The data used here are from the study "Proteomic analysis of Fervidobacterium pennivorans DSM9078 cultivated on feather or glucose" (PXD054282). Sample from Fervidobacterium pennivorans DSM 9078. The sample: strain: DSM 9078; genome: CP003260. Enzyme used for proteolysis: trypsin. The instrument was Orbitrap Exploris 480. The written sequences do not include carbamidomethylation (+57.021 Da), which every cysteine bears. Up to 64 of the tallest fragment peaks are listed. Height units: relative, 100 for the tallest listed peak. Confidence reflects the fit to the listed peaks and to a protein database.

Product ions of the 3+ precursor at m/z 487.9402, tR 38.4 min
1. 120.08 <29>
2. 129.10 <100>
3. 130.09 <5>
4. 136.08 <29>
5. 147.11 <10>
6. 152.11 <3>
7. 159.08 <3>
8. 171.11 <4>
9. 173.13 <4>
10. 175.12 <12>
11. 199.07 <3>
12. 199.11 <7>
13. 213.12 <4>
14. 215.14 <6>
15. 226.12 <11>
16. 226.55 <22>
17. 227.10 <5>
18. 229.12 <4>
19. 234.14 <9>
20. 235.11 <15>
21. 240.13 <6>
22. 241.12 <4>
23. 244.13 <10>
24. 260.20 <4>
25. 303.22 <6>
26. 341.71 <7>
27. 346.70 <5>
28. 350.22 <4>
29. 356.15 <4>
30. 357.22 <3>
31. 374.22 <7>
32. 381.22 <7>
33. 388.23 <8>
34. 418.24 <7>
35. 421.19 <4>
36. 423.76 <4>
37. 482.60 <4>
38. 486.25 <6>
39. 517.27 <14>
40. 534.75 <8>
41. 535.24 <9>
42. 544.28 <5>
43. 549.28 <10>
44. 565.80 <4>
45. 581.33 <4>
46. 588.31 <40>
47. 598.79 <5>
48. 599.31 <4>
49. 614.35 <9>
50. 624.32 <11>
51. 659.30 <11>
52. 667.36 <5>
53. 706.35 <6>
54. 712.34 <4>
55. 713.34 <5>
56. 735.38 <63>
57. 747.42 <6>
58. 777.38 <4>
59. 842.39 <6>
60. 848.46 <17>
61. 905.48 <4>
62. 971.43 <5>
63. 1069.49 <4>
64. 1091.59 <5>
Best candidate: KLENEAFEVVRK (prob. 0.90)
Elemental formula: C65H108N18O20
Intensity explained: 25%
Observed mass: 1460.799 Da
Order not fixed by the main ion series: L2-E3, N4-V10
Interpreted peaks:
120.08 imm F
129.10 y1-18
130.09 y1-17
147.11 y1
152.11 y2(2+)
303.22 y2
667.36 y11(2+)
1091.59 y9